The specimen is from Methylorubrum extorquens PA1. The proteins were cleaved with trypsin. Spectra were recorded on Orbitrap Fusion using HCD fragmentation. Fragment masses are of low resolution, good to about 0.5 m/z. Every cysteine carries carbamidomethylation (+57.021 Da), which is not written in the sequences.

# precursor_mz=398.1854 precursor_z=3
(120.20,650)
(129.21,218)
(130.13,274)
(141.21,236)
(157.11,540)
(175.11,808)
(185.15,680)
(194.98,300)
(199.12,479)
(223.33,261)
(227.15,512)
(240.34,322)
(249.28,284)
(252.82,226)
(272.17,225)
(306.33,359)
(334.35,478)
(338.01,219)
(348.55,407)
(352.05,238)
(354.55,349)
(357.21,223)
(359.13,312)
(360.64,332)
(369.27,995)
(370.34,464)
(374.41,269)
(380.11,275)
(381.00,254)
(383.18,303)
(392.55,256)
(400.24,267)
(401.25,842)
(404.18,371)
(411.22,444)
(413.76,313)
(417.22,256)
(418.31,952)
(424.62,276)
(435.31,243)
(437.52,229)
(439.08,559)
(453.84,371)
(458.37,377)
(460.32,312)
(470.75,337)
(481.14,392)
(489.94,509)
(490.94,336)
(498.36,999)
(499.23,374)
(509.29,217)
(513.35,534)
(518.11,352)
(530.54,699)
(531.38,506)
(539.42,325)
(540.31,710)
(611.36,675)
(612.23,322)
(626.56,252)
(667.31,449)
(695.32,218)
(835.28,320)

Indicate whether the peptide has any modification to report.
No, nothing to report.

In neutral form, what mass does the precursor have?
1191.534 Da; that is (m/z − 1.00728) times 3.

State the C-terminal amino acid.
R = arginine.

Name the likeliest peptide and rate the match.
  MPEPAHEPER: 99%

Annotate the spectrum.
y1-H2O	157.11
y1	175.11
y5+++	223.33
y5++	334.35
parent-H2O+++	392.55
y3	401.25
y7++	418.31
y5	667.31
y7	835.28